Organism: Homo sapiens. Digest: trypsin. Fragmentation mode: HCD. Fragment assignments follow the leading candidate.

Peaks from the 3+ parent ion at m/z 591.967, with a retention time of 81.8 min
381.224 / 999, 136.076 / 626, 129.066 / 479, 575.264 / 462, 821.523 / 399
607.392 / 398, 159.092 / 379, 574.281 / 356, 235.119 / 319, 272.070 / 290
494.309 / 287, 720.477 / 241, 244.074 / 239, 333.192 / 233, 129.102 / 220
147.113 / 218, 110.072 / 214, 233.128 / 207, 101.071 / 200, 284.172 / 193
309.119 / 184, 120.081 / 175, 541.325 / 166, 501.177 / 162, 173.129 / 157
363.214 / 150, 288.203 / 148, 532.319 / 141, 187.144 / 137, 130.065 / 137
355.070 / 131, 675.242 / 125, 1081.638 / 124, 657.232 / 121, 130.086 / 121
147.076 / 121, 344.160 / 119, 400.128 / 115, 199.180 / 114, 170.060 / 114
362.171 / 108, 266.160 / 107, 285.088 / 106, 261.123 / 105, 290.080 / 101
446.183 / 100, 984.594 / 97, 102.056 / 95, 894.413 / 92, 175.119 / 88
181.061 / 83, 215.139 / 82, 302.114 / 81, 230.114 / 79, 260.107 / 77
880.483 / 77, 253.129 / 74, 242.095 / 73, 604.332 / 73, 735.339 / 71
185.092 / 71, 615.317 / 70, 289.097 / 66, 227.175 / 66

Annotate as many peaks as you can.
147.11 (y1 +K) | 284.17 (y2 +H) | 381.22 (y3 +P) | 494.31 (y4 +L) | 607.39 (y5 +I) | 720.48 (y6 +I) | 821.52 (y7 +T) | 984.59 (y8 +Y) | 1081.64 (y9 +P) | 541.33 (y9²⁺) | 290.08 (b2 +EC(+57.02)) | 129.10 (y1-H2O) | 130.09 (y1-NH3) | 266.16 (y2-H2O) | 363.21 (y3-H2O) | 532.32 (y9-H2O²⁺) | 272.07 (b2-H2O) | 400.13 (b3-H2O) | 501.18 (b4-H2O) | 675.24 (b6-H2O) | 102.06 (a1) | 185.09 (SP internal) | 187.14 (TI-CO internal) | 199.18 (II-CO internal) | 215.14 (TI internal) | 227.18 (II internal) | 230.11 (QT internal) | 233.13 (PY-CO internal) | 235.12 (PH internal) | 261.12 (PY internal) | 289.10 (C(+57.02)Q internal) | 344.16 (PYT-H2O internal) | 362.17 (PYT internal) | 101.07 (imm Q) | 110.07 (imm H) | 136.08 (imm Y)

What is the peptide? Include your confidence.
1. EC(+57.02)QTSSPYTIILPHK - 99%

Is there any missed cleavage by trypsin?
No.